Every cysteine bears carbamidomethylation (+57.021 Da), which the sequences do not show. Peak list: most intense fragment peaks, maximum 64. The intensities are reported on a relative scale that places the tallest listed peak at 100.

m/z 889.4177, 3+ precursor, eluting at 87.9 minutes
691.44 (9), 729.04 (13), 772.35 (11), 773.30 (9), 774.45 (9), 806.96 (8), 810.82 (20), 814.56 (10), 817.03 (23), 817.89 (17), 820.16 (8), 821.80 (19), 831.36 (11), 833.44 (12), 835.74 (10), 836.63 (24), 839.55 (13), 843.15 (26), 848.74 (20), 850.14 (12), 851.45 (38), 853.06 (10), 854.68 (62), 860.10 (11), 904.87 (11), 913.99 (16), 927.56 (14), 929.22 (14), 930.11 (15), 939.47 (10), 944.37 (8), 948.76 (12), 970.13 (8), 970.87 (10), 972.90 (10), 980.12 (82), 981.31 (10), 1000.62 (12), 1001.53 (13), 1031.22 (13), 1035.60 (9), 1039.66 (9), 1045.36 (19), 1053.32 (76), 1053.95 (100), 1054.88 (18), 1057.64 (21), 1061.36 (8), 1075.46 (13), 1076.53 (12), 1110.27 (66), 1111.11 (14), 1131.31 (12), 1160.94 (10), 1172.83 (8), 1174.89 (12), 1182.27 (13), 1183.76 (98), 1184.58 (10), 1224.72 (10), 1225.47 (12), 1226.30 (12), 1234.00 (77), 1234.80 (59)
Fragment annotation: 854.68 [b23+++] | 980.12 [y18++] | 1053.95 [y19++] | 1075.46 [y9] | 1110.27 [y20++] | 1183.76 [y21++] | 1224.72 [b22++] | 1234.00 [y22++]
Hits:
* AQTFLFTSESVGEGHPDKICDQIS - good
Molecular formula: C115H176N30O41S | Error: -0.6 ppm | Share of listed intensity explained: 37% | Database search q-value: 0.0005 | Organism: Schizosaccharomyces pombe | Measured neutral mass: 2665.231 Da | Residues the ladder does not order: A1-Q2, T7-H15, P16-Q22

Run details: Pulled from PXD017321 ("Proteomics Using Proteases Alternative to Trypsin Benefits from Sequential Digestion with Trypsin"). Material from Schizosaccharomyces pombe OY26 was analysed. Recorded for this sample: strain: oy26; material: whole cell lysate; extract: in-gel digest with AspN. Proteins were proteolysed with Asp-N. Fragmentation was carried out by CID, with LTQ Orbitrap Elite as the instrument. Fragments were measured at unit resolution, so match them within 0.5 m/z.